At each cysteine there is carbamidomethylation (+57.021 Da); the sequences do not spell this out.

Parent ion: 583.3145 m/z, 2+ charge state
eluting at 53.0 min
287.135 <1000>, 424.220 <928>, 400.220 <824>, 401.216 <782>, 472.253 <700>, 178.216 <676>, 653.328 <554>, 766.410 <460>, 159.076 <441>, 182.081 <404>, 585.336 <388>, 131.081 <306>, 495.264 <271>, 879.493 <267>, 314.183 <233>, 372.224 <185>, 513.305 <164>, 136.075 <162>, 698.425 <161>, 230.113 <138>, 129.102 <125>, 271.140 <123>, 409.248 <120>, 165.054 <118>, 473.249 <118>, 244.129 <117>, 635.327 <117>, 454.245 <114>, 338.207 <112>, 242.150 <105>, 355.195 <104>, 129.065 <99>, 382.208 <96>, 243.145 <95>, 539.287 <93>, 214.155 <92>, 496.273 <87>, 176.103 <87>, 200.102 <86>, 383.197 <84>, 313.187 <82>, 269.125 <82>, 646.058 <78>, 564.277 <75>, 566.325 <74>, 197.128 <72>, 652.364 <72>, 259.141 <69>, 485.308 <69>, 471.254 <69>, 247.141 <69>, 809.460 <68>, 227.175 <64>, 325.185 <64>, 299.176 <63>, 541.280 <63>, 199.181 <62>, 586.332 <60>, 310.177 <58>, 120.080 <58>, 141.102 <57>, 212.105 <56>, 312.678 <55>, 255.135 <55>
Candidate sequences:
  SAQLIASAK[+114.0429]Y (99%)
Mods: a diglycine remnant of ubiquitin on K9
Chemical formula: C51H84N14O17
Theoretical neutral mass: 1164.6139 Da
Matched intensity: 71%
Bonds covered: 7 of 9
Source protein: E3 ubiquitin-protein ligase RNF213 (RNF213, Q63HN8)
Residues: 3387-3396
Protein's organism: Homo sapiens
Peak assignments: a2 (131.081), imm. Y (136.075), b2 (159.076), y1 (182.081), LI-CO internal (199.181), AQ internal (200.102), ASA-H2O internal (212.105), QL-CO internal (214.155), LI internal (227.175), ASA internal (230.113), QL internal (242.150), a3 (259.141), b3-H2O (269.125), b3 (287.135), AQL internal (313.187), AK[+114.0429] internal (314.183), a4 (372.224), b4-H2O (382.208), b4-NH3 (383.197), b4 (400.220), SAK[+114.0429] internal (401.216), y2 (424.220), ASAK[+114.0429] internal (472.253), a5 (485.308), y3 (495.264), b5-NH3 (496.273), b5 (513.305), y4-H2O (564.277), b6-H2O (566.325), y5 (653.328), y6 (766.410), y7 (879.493)

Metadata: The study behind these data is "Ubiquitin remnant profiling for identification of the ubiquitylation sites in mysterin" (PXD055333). Organism of origin: Homo sapiens. The sample: strain: HEK293T; material: cells; genotype: mysterin wild type overexpression; extract: K-ε-GG ubiquitin remnant peptide enrichment. The proteins were cleaved with trypsin. Instrument and fragmentation method: Orbitrap Fusion Lumos, HCD.